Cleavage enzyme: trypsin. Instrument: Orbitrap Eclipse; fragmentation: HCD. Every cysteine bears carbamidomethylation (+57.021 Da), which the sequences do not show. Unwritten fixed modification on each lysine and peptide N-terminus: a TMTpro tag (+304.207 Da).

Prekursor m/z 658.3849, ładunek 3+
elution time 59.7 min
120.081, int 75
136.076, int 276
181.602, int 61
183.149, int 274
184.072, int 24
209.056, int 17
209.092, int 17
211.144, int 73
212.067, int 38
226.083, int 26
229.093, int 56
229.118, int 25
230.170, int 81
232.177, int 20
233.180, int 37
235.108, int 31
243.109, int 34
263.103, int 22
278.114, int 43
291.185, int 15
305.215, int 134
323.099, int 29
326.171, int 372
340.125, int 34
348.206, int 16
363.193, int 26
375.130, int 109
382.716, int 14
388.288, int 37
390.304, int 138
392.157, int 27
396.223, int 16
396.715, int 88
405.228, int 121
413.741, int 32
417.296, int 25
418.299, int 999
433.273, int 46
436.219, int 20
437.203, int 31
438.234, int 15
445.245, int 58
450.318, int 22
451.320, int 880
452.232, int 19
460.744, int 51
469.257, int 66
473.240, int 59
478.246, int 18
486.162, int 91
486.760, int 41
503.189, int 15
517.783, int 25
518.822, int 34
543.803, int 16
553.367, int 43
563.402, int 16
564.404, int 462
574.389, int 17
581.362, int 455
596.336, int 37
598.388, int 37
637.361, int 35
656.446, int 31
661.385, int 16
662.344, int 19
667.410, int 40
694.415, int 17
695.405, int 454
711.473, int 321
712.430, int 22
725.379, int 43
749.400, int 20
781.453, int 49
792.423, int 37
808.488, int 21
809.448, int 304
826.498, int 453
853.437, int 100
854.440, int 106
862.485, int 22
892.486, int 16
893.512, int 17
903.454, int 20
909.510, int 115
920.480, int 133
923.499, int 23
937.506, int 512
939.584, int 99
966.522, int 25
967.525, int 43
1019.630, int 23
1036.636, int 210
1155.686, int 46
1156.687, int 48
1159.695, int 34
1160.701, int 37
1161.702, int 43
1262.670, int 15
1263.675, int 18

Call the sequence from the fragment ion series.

Precursor (3+) at m/z 658.3849: neutral mass 1972.133 Da.

y series from the C-terminal end, starting value H2O + H+ (19.018):
y1 451.320: +432.302 = K(+304.21)
y2 564.404: +113.084 = L/I
y3 711.473: +147.069 = F
y4 826.498: +115.025 = D
y5 939.584: +113.086 = L/I
y6 1036.636: +97.052 = P
Final y -> MH+: 936.50 = an unassigned stretch

The b series goes from the N-terminus, and its starting value is a proton (1.007):
b1 418.299: +417.292 = L/I with the terminal +304.21
b2 581.362: +163.063 = Y
b3 695.405: +114.043 = N
b4 809.448: +114.043 = N
b5 937.506: +128.058 = Q
b? 1262.670: +325.164 = an unassigned stretch
MH+ minus water minus the last b ion: 692.46 = an unassigned stretch

The peptide in the match is LYNNQPIDFLK, at 1972.128 Da by calculation. These steps cannot tell L from I.

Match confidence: 99%
Peak identities: F immonium (120.081), Y immonium (136.076), int(PI-CO) (183.149), int(PI) (211.144), int(NN) (229.093), int(ID) (229.118), int(DF-CO) (235.108), int(NQ) (243.109), int(DF) (263.103), int(YN) (278.114), intact tag (305.215), int(PID) (326.171), a1+ (390.304), int(YNN) (392.157), b1+ (418.299), y1+ (451.320), int(PIDF) (473.240), y6++ (518.822), a2+ (553.367), y2+ (564.404), b2+ (581.362), a3+ (667.410), b3+ (695.405), y3+ (711.473), a4+ (781.453), b4-NH3+ (792.423), y4-H2O+ (808.488), b4+ (809.448), y4+ (826.498), a5+ (909.510), b5-NH3+ (920.480), b5+ (937.506), y5+ (939.584), y6+ (1036.636), b8+ (1262.670), b8+ isotope (1263.675)